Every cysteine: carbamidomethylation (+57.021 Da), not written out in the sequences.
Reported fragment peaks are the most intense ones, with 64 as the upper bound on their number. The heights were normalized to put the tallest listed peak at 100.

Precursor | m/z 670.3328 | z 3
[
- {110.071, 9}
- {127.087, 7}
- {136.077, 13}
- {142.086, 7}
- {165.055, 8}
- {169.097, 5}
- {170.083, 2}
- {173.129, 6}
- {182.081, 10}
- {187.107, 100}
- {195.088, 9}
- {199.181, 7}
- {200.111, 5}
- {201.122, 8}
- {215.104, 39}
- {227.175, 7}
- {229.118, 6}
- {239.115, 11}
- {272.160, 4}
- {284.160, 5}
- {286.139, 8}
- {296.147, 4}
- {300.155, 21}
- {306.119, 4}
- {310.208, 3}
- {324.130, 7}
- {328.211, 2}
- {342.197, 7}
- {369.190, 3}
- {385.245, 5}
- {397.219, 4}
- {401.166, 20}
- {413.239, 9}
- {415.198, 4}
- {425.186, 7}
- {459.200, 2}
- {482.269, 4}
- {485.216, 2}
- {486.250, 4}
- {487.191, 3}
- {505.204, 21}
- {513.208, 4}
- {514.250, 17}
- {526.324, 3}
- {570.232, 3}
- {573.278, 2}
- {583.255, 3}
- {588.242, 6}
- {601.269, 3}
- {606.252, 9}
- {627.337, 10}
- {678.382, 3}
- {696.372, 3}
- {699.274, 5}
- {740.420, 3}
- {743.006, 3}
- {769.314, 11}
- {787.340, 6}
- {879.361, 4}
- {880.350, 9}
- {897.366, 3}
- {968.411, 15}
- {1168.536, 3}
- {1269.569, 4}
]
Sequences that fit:
- DVADIILTSIAQYTHGEY: 0.99
Theoretical neutral mass: 2007.9789 Da
Precursor error: -1.2 ppm
Bonds covered: 13 of 17
From protein: Ecp2 effector protein-like domain-containing protein (CKM354_001213000, A0A9P3CZG7)
Residues: 112-129
Observed mass: 2007.977 Da
Order not fixed by the main ion series: D1-V2, S9-I10, H15-E17
Peak identities:
182.081  y1+
505.204  y4+
606.252  y5+
769.314  y6+
897.366  y7+
968.411  y8+
1168.536  y10+
1269.569  y11+
215.104  b2+
286.139  b3+
401.166  b4+
514.250  b5+
627.337  b6+
740.420  b7+
487.191  y4-H2O+
588.242  y5-H2O+
879.361  y7-H2O+
880.350  y7-NH3+
187.107  a2+
173.129  int(SI-CO)
195.088  int(HG)
199.181  int(II-CO)
201.122  int(SI)
227.175  int(II)
229.118  int(DI)
239.115  int(TH)
272.160  int(SIA)
300.155  int(ADI)
306.119  int(HGE-H2O)
324.130  int(HGE)
413.239  int(ADII)
459.200  int(YTHG)
110.071  imm. H
136.077  imm. Y

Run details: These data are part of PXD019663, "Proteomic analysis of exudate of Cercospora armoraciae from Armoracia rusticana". The sample analysed here came from Cercospora armoraciae. The sample: material: hyphal exudate droplets; medium: potato dextrose agar; time: 20 days growth. The proteins were cleaved with trypsin. Measurements were performed with Orbitrap Fusion Lumos as the instrument.